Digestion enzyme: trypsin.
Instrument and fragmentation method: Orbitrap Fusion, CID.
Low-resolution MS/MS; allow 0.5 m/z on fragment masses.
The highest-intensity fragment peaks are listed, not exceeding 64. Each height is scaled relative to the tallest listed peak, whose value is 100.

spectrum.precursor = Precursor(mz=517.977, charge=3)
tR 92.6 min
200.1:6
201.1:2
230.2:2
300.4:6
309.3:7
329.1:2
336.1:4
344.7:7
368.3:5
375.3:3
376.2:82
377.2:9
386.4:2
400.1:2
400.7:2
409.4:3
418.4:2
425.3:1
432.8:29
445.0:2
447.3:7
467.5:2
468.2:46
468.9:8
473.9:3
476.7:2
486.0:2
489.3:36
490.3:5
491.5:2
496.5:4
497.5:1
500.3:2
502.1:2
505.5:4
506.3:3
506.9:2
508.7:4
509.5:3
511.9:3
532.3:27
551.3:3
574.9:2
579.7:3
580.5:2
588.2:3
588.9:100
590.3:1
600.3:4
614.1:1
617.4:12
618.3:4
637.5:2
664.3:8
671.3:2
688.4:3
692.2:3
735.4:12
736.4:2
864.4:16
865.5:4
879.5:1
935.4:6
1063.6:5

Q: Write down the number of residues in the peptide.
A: Its length is 10 residues.

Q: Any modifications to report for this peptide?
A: Yes, record a TMT 6/10/11-plex tag on the N-terminus and a TMT 6/10/11-plex tag on K10.

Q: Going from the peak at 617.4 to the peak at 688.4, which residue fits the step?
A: Taking the difference yields 71.0, in agreement with alanine (A), residue mass 71.0.

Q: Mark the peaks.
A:
588.9 b9++
376.2 y1
468.2 b7++
489.3 y2
432.8 b6++
532.3 b8++
864.4 b6
617.4 y3
735.4 b5
377.2 y1 isotope
664.3 b4
344.7 y4++
309.3 y3++
935.4 b7
490.3 y2 isotope
368.3 b5++
1063.6 b8
865.5 b6 isotope
618.3 y3 isotope
600.3 y3-NH3
688.4 y4
579.7 b9-H2O++
409.4 y5++
551.3 b3
736.4 b5 isotope
671.3 y4-NH3

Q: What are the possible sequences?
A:
1. [TMT6plex]-TGYLAEAQLK[TMT6plex], almost certain, 99%

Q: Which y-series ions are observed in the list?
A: y1, y2, y3, y4 and y5.